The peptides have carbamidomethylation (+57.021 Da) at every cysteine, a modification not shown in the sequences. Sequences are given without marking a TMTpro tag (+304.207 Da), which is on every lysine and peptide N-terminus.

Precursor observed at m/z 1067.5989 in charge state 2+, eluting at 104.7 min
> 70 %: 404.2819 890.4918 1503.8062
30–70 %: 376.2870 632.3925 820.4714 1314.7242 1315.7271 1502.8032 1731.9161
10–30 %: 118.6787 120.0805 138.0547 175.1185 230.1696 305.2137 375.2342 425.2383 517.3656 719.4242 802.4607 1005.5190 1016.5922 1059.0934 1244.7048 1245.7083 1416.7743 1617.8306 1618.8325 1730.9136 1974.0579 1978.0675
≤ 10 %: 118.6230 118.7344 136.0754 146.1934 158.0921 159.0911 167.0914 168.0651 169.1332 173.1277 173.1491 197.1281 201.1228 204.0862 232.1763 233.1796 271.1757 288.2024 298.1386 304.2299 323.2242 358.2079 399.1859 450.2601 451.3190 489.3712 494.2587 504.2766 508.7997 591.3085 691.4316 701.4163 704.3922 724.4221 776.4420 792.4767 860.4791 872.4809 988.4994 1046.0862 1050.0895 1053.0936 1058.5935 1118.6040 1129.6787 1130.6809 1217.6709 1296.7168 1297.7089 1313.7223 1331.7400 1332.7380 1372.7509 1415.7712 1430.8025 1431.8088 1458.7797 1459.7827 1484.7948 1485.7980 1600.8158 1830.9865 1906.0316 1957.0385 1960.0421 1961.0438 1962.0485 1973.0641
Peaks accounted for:
175.1185  y1
288.2024  y2
375.2342  y3
504.2766  y4
591.3085  y5
704.3922  y6
890.4918  y8
1005.5190  y9
1118.6040  y10
1217.6709  y11
1314.7242  y12
1415.7712  y13
1502.8032  y14
1617.8306  y15
1730.9136  y16
404.2819  b1
517.3656  b2
632.3925  b3
719.4242  b4
820.4714  b5
1016.5922  b7
1129.6787  b8
1244.7048  b9
1331.7400  b10
1430.8025  b11
158.0921  y1-NH3
271.1757  y2-NH3
358.2079  y3-NH3
872.4809  y8-H2O
988.4994  y9-NH3
494.2587  y9-H2O++
1296.7168  y12-H2O
1297.7089  y12-NH3
1484.7948  y14-H2O
1600.8158  y15-NH3
701.4163  b4-H2O
802.4607  b5-H2O
1313.7223  b10-H2O
376.2870  a1
489.3712  a2
691.4316  a4
792.4767  a5
1058.5935  precursor-H2O++
1059.0934  precursor-NH3++
169.1332  internal PV-CO
173.1277  internal LS-CO
197.1281  internal PV
201.1228  internal LS
425.2383  internal PVLD
305.2137  cleaved tag
1130.6809  b8 M+1
1245.7083  b9 M+1
1315.7271  y12 M+1
1332.7380  b10 M+1
1416.7743  y13 M+1
1431.8088  b11 M+1
1503.8062  y14 M+1
Proposed peptides:
- VLDSTPVLDSVLSESLR 99%
Modifications: only the fixed ones
Mass error: -1.0 ppm
Matched intensity: 76%
Cleavages seen: 16 of 16
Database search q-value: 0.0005
Organism: Homo sapiens
Neutral mass: 2133.183 Da
Order not shown by the fragments: none

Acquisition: The sample derives from Homo sapiens. Protein digestion was performed with trypsin. Note that the data were acquired on Orbitrap Exploris 480 with HCD fragmentation.